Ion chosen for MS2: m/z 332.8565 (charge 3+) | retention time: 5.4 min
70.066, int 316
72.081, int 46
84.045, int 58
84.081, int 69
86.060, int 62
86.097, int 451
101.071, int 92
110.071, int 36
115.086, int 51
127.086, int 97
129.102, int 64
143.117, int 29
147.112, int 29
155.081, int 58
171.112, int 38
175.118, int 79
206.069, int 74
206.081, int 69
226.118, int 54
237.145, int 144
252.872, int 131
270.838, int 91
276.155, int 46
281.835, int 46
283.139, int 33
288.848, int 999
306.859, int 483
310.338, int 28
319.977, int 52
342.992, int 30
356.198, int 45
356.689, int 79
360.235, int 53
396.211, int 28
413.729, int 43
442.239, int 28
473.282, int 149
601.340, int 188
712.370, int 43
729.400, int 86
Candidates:
* LGPQGAP[+15.9949]GKR, probability 90%
PTMs: oxidation on P7; Formula: C42H73N15O13; Precursor error: -3.6 ppm; Cleavages seen: 7 of 9; Protein match: Collagen alpha-2(V) chain (Col5a2, Q3U962); Species: Mus musculus; Precursor neutral mass: 995.548 Da; Stretches of unproven order: G5-A6, G8-K9
Fragment ions:
ion	m/z
y1	175.118
y3	360.235
y4	473.282
y4(2+)	237.145
y6	601.340
y7	729.400
y8(2+)	413.729
y8(3+)	276.155
y9(2+)	442.239
b2	171.112
y7-NH3	712.370
y7-NH3(2+)	356.689
a2	143.117
internal GPQ	283.139
Imm-P	70.066
Imm-Q-NH3	84.045
Imm-K-NH3	84.081
Imm-L/I	86.097
Imm-Q	101.071

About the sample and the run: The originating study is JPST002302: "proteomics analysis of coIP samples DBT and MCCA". organism=Mus musculus. The sample: treatment: anti-MCCA antibody pull-down. Digestion enzyme: trypsin. The mass spectrometer used was Q Exactive, with HCD as the fragmentation method.